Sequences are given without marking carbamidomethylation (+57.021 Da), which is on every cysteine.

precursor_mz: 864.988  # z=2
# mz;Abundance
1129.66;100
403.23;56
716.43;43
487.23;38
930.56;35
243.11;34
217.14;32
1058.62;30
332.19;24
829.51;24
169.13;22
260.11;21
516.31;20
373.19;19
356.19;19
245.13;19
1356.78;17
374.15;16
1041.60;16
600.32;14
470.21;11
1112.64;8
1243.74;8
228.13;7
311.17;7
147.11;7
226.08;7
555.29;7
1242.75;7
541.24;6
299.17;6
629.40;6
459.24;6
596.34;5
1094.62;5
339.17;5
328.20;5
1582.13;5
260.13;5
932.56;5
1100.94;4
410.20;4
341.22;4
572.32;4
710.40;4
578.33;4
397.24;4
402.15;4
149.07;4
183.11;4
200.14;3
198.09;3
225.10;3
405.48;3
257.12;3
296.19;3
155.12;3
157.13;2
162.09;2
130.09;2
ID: IMQNIAQTISLIAGQK [99%]
Modified residues: none; Chemical formula: C75H133N21O23S; Theoretical neutral mass: 1727.9604 Da; Intensity explained: 82%; Organism: Helicobacter pylori; Measured neutral mass: 1727.961 Da; Order not fixed by the main ion series: I1-M2, G14-Q15
Ion assignments: 1129.66 = y11; 403.23 = y4; 716.43 = y7; 487.23 = b4; 930.56 = y9; 243.11 = internal QN; 217.14 = a2; 1058.62 = y10; 332.19 = y3; 829.51 = y8; 260.11 = internal MQ; 516.31 = y5; 373.19 = b3; 356.19 = internal QNI; 245.13 = b2; 1356.78 = y13; 374.15 = internal MQN; 1041.60 = y10-NH3; 600.32 = b5; 470.21 = b4-NH3; 1112.64 = y11-NH3; 1243.74 = y12+i; 228.13 = internal NI; 147.11 = y1; 1242.75 = y12; 299.17 = internal NIA; 629.40 = y6; 459.24 = a4; 572.32 = a5; 200.14 = internal NI-CO; 257.12 = internal AGQ; 130.09 = y1-NH3

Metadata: Recorded for this sample: organism: Helicobacter pylori. Protease for the digest: trypsin.